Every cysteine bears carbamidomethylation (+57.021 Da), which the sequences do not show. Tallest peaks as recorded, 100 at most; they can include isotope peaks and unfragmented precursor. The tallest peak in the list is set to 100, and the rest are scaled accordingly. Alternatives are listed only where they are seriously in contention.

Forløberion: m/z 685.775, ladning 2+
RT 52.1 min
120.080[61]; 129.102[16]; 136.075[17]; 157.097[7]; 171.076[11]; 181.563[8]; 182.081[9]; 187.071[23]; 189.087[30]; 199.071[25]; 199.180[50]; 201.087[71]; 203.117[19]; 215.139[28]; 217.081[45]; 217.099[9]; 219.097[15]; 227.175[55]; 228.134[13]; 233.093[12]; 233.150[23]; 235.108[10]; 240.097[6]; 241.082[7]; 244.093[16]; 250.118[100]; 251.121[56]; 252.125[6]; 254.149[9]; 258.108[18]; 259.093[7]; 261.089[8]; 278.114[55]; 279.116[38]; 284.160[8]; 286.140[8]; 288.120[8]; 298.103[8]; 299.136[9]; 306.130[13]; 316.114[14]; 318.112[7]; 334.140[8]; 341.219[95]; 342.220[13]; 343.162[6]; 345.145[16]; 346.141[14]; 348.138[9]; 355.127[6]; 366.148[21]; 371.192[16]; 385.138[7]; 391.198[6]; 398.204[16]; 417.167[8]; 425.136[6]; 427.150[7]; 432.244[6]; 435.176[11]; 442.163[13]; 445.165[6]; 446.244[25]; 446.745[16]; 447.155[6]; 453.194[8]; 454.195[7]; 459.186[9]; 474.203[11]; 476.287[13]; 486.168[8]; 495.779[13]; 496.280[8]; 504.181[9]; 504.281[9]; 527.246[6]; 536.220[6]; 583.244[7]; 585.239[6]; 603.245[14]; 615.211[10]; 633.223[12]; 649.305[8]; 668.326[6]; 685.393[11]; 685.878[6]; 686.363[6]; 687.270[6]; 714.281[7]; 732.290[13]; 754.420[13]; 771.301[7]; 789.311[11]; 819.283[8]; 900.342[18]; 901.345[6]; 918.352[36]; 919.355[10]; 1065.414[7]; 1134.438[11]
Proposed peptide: VGEGMEEGEFSEA
Estimated confidence: 99%
Other contenders: none
Modifications: none | Monoisotopic mass: 1369.5344 Da | Share of listed intensity explained: 26% | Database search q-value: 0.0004 | Specificity: one end was not made by the enzyme | Stretches of unproven order: V1-G2, E12-A13
Ion assignments:
imm. F	120.080
a2	129.102
b2	157.097
y2-H2O	201.087
y2	219.097
int. GEG	244.093
b3	286.140
y3-H2O	288.120
int. EEG-H2O	298.103
y3	306.130
int. EEG	316.114
int. EGM	318.112
int. GEF	334.140
b4	343.162
int. EGME	447.155
y4	453.194
b5	474.203
b6-H2O	585.239
b6	603.245
b7-H2O	714.281
b7	732.290
b8-H2O	771.301
b8	789.311
b9-H2O	900.342
b9-H2O 13C	901.345
b9	918.352
b9 13C	919.355
b10	1065.414
b11-H2O	1134.438

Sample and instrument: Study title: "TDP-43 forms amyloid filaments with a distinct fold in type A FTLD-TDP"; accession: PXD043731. Organism of origin: Homo sapiens. Proteins were proteolysed with chymotrypsin. Run on Orbitrap Eclipse, fragmented with HCD.